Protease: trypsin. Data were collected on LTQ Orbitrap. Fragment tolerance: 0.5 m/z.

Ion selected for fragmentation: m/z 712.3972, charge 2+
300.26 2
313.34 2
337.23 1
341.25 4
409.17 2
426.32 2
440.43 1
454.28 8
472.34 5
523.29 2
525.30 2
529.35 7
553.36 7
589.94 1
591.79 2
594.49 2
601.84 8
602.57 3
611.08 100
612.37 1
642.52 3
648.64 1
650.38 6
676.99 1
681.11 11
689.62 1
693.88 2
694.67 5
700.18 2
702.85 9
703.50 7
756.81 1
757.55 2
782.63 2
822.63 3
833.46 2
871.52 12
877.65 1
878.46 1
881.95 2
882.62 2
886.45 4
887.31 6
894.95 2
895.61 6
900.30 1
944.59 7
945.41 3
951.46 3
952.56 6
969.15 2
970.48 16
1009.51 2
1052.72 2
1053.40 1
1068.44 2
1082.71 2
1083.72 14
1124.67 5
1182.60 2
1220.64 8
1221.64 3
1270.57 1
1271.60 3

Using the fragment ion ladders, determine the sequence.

Precursor m/z 712.3972, charge 2+, neutral mass 1422.780 Da.

y ladder, read from the C-terminal end, beginning with water plus a proton (19.018):
y ion 300.26: +281.24 = a gap that this step does not resolve
y ion 472.34: +172.08 = maybe A + T, or D + G; order not shown
y ion 529.35: +57.01 = G
y ion 642.52: +113.17 = L/I
y ion 757.55: +115.03 = D
y ion 871.52: +113.97 = N
y ion 970.48: +98.96 = V
y ion 1083.72: +113.24 = L/I
y ion 1182.60: +98.88 = V
Beyond the last y ion, up to the whole peptide (MH+): 241.19 = maybe K/Q + L/I; order not shown

The b ions, taken from the N-terminus, build up from a proton (1.007):
b ion 341.25: +340.24 = a gap that this step does not resolve
b ion 553.36: +212.11 = maybe D + P, or L/I + V; order not shown
b ion 782.63: +229.27 = maybe D + N, or K/Q + T; order not shown
b ion 895.61: +112.98 = L/I
b ion 1124.67: +229.06 = maybe D + N, or K/Q + T; order not shown
b ion 1271.60: +146.93 = F
Last b ion to whole peptide (MH+, less water): 134.18 = a gap that this step does not resolve

So far the sequence reads [241.19 Da]VLVNDLG[172.08 Da]F[134.18 Da], with masses in place of the unread parts. L is written for L/I.

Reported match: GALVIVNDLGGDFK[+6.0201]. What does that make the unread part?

GAL accounts for the 241.19 gap (calc. 241.143).
GD accounts for the 172.08 gap (calc. 172.048).
K[+6.0201] accounts for the 134.18 gap (calc. 134.115).
The peptide's calculated mass is 1422.781 Da.

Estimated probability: 99%
Marked peaks:
y2	300.26
b4	341.25
b5 or y4-H2O	454.28
y4	472.34
y5	529.35
b6	553.36
y11++	591.79
y6	642.52
b7-NH3	650.38
parent-H2O++	703.50
y7	757.55
b8	782.63
y8	871.52
b9	895.61
y9	970.48
y10	1083.72
b12	1124.67
y11	1182.60
b13	1271.60